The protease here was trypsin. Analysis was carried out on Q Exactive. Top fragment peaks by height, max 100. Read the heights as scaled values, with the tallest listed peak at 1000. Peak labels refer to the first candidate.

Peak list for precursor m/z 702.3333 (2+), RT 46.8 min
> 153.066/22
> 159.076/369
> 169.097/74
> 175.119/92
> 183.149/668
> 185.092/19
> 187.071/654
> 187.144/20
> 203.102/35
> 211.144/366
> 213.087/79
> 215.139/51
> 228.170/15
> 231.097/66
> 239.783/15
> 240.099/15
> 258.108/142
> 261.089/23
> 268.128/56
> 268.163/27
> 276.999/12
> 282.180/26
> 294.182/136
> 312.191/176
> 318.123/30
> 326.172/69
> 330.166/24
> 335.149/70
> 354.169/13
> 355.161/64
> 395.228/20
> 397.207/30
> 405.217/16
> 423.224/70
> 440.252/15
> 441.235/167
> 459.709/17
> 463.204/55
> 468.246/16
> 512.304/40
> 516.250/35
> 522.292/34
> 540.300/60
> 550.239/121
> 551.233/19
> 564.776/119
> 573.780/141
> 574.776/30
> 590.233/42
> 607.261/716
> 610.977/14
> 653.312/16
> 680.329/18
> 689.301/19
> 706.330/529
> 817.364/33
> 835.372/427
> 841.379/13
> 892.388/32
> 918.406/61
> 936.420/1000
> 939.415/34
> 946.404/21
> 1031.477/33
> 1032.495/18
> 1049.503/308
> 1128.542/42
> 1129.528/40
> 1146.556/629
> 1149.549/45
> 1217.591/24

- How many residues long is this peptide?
  13 amino acid residues.

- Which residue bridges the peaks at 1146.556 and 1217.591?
  Gap: 71.035 | Match: alanine (A) | Residue mass: 71.037

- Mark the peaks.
  175.119 is y1 +R; 335.149 is y2 +C[+57.0215]; 463.204 is y3 +Q; 550.239 is y4 +S; 607.261 is y5 +G; 706.330 is y6 +V; 835.372 is y7 +E; 936.420 is y8 +T; 1049.503 is y9 +L; 1146.556 is y10 +P; 573.780 is y10(2+); 1217.591 is y11 +A; 187.071 is b2 +DA; 258.108 is b3 +A; 355.161 is b4 +P; 468.246 is b5 +L; 318.123 is y2-17; 590.233 is y5-17; 689.301 is y6-17; 817.364 is y7-18; 918.406 is y8-18; 459.709 is y8-18(2+); 516.250 is y9-18(2+); 1128.542 is y10-18; 1129.528 is y10-17; 564.776 is y10-18(2+); 240.099 is b3-18; 680.329 is b7-18; 159.076 is a2; 440.252 is a5; 169.097 is int AP; 183.149 is int PL-28; 187.144 is int LT-28; 203.102 is int TE-28; 211.144 is int PL; 213.087 is int TE-18; 215.139 is int LT; 231.097 is int TE; 282.180 is int APL; 294.182 is int PLT-18; 312.191 is int PLT; 330.166 is int TEV; 441.235 is int PLTE; 540.300 is int PLTEV

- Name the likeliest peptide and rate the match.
  DAAPLTEVGSQC[+57.0215]R (99%)

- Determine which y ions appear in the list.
  y1, y2, y3, y4, y5, y6, y7, y8, y9, y10 and y11.

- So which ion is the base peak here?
  The identity of the m/z 936.420 peak is y8: the last 8 residues (TEVGSQCR), charge 1+.